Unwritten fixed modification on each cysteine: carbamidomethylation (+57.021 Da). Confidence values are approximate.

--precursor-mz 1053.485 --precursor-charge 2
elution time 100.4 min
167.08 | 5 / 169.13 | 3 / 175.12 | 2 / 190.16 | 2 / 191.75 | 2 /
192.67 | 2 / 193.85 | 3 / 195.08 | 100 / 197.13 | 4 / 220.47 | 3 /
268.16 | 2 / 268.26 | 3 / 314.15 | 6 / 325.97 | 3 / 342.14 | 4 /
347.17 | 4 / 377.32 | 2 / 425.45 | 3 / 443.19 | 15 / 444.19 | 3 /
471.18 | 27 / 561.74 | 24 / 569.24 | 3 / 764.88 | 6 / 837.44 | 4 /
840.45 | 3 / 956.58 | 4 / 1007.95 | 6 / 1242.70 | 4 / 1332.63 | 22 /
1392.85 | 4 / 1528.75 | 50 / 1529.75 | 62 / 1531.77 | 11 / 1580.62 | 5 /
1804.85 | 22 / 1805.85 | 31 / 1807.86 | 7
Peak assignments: y1 = 175.12 | y3 = 347.17 | y7 = 837.44 | y11 = 1332.63 | y13 = 1528.75 | y13 2+ = 764.88 | y15 = 1804.85 | internal-PVSC = 444.19 | y13 13C = 1529.75 | y15 13C = 1805.85
Best hit: [Acetyl]-QMFEPVSCTFTYLLGDR, 90%
Mods: acetylation on the N-terminus; Molecular formula: C94H140N22O29S2; Matched intensity: 45%; Cleavages seen: 6 of 16; Protein: Persulfide dioxygenase ETHE1, mitochondrial (ETHE1, O95571); Order not shown by the fragments: Q1-M2, F3-E4, P5-V6, S7-F10, T11-L14, G15-D16

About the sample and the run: This one is from Homo sapiens. Experimental condition: strain: NB4; material: cells; medium: RPMI-1640; method: label-free nanoLC-MS/MS, Q Exactive, Top10 HCD. Cleavage enzyme: trypsin. Fragmentation: HCD.